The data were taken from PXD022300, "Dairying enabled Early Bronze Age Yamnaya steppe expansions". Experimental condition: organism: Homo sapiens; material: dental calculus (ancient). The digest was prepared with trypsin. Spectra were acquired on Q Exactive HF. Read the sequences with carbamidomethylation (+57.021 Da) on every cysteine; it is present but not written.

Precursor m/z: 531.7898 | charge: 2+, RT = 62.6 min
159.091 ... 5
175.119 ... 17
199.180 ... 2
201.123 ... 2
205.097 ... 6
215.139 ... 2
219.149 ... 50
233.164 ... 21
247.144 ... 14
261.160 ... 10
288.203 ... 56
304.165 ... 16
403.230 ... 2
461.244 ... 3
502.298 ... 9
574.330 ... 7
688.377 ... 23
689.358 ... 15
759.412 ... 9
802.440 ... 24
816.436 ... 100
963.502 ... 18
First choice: VFGAWVDLR [0.99]
Elemental formula: C51H75N13O12
Theoretical neutral mass: 1061.5658 Da
Share of listed intensity explained: 79%
Bond coverage: 8 of 8
Observed mass: 1061.565 Da
Fragment assignments: {"immonium W": 159.091, "y(1)": 175.119, "internal FG": 205.097, "a(2)": 219.149, "b(2)": 247.144, "y(2)": 288.203, "b(3)": 304.165, "y(3)": 403.230, "y(4)": 502.298, "y(5)": 688.377, "y(6)": 759.412, "y(7)": 816.436, "y(8)": 963.502}